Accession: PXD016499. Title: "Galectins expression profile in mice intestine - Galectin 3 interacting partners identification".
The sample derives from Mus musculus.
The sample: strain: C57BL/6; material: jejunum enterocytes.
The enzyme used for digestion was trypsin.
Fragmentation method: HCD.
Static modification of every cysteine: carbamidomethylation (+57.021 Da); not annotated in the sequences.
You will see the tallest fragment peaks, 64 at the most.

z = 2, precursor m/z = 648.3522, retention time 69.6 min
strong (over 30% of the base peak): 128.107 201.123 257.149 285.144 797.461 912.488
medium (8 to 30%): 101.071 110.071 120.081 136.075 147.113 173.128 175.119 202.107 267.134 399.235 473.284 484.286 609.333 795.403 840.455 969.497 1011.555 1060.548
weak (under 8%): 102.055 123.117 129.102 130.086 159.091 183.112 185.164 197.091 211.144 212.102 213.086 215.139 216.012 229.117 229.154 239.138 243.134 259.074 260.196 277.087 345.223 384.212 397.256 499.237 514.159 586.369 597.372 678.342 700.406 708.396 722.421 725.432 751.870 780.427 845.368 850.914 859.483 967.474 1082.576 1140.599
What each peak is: 101.071 immonium Q | 102.055 immonium E | 128.107 a(1) | 175.119 y(1) | 201.123 internal EV-CO | 212.102 internal PN | 213.086 internal DP | 229.117 internal EV | 257.149 a(2) | 267.134 b(2)-H2O | 285.144 b(2) | 345.223 y(3) | 384.212 b(3) | 399.235 y(7)²⁺ | 473.284 y(4) | 499.237 b(4) | 586.369 y(5) | 700.406 y(6) | 797.461 y(7) | 912.488 y(8) | 1011.555 y(9) | 1140.599 y(10)
Interpretation: (+42.01)-LEVDPNIQAVR
Estimated probability: 85%
Competing matches: something else (15%)
PTMs: acetylation on the N-terminus
Elemental formula: C56H94N16O19
Calculated mass: 1294.6881 Da
Precursor mass error: +1.3 ppm
Explained intensity: 61%
Backbone bonds with an ion: 9 of 10
Source protein: Keratin, type II cytoskeletal 8 (Krt8, P11679)
Protein positions: 84-94
Order taken from the database: A9-V10